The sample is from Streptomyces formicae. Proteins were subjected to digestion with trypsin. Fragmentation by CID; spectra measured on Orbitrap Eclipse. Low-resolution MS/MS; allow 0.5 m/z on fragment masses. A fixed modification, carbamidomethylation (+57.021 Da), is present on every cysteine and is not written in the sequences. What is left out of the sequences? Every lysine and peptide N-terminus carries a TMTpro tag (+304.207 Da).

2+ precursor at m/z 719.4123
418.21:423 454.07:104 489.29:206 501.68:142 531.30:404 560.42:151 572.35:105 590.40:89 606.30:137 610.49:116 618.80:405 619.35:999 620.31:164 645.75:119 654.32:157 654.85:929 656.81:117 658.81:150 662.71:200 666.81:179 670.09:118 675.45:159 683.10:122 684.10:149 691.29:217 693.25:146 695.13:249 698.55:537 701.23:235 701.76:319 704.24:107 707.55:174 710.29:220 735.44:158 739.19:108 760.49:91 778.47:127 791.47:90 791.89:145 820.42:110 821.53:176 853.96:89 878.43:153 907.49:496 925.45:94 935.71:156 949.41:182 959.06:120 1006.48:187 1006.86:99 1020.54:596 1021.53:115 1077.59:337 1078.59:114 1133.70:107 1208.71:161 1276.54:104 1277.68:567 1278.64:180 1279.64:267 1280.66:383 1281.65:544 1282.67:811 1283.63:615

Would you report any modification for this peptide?
No, none to report.

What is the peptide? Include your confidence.
LAAFAEVAWR (confidence 99%)

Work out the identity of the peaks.
b1 at 418.21, b2 at 489.29, y4 at 531.30, b3 at 560.42, b4 at 707.55, p-H2O^2 at 710.29, b5-H2O at 760.49, b5 at 778.47, y7 at 878.43, b6 at 907.49, y8 at 949.41, b7 at 1006.48, y9 at 1020.54, y9+i at 1021.53, b8 at 1077.59, b8+i at 1078.59

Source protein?
beta-N-acetylhexosaminidase (KY5_3101c, A0A291Q8U4), residues 474 to 483.

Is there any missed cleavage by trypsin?
Missed cleavages: none.